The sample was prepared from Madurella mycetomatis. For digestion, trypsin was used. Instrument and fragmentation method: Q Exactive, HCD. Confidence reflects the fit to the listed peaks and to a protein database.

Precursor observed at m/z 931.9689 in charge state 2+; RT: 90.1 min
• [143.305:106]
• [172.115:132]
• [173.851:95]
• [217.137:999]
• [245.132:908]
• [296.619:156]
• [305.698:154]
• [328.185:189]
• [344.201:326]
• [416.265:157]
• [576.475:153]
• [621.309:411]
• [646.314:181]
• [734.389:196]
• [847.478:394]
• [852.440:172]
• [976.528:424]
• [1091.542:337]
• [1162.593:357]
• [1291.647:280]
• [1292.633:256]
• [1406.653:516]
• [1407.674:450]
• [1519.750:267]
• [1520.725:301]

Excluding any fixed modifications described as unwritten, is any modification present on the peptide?
No, none.

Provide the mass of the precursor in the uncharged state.
(m/z − 1.00728) × 2 = 1861.923 Da.

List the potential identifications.
MLVLDEADELLNQGFR
Conf.: 0.99

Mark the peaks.
217.14 (a2), 245.13 (b2), 328.19 (int VLD), 344.20 (b3), 621.31 (y5), 646.31 (y11++), 734.39 (y6), 847.48 (y7), 976.53 (y8), 1091.54 (y9), 1162.59 (y10), 1291.65 (y11), 1406.65 (y12), 1519.75 (y13)

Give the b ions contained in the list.
b2 and b3.

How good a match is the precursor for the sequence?
-0.6 ppm, based on a calculated m/z of 931.9695.

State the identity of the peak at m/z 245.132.
You are looking at b2 at m/z 245.132, which corresponds to the first 2 residues (ML), charge 1+.